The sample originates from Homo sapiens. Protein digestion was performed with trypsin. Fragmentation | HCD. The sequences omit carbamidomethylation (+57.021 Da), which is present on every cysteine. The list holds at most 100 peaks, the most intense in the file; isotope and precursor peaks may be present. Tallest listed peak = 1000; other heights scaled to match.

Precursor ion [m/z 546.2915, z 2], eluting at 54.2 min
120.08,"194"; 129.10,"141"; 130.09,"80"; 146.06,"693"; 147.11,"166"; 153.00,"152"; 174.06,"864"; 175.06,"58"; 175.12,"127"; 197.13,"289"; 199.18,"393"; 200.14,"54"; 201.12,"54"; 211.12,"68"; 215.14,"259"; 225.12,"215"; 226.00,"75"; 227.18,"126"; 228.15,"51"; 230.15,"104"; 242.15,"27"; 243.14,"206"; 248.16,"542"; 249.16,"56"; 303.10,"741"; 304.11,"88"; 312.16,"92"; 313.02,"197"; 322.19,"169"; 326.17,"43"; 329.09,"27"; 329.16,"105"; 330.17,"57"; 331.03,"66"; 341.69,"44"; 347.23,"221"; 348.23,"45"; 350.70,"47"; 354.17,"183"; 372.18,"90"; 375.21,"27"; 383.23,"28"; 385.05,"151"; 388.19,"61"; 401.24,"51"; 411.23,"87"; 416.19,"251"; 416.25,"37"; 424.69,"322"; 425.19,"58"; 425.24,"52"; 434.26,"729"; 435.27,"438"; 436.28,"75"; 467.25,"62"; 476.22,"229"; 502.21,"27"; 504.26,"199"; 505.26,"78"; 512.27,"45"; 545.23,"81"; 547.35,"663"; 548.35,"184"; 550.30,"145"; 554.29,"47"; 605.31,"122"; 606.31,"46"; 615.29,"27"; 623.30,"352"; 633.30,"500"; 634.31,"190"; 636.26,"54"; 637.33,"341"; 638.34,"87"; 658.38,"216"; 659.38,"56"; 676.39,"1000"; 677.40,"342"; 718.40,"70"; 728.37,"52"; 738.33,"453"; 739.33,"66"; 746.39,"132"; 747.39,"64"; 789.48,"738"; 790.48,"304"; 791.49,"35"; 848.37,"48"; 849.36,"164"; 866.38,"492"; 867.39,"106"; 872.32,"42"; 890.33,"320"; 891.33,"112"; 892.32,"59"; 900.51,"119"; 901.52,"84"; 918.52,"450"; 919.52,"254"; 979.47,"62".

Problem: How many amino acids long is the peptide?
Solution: A total of 9 residues.

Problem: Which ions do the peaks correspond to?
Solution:
y1	147.11
y2	248.16
y3	347.23
y4	434.26
y6	676.39
y7	789.48
y8	918.52
b1	174.06
b2	303.10
b3	416.19
y1-H2O	129.10
y1-NH3	130.09
y2-H2O	230.15
y4-H2O	416.25
y6-H2O	658.38
y8-H2O	900.51
a1	146.06
a3	388.19
internal LS	201.12
internal EL-CO	215.14
internal EL-H2O	225.12
internal EL	243.14
internal ELS-H2O	312.16
internal ELS	330.17
internal ELE-H2O	354.17
internal ELE	372.18
internal LSVT	401.24
b1 13C	175.06
y2 13C	249.16
b2 13C	304.11
y3 13C	348.23
y6-H2O 13C	659.38
y6 13C	677.40
y7 13C	790.48
y7 13C2	791.49
y8-H2O 13C	901.52
y8 13C	919.52

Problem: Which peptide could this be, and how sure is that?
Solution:
* [Acetyl]-MELELSVTK: 99%

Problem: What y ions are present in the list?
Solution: y1, y2, y3, y4, y6, y7 and y8.

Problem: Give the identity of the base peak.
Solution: m/z 676.39 represents y6, namely the last 6 residues (ELSVTK), charge 1+.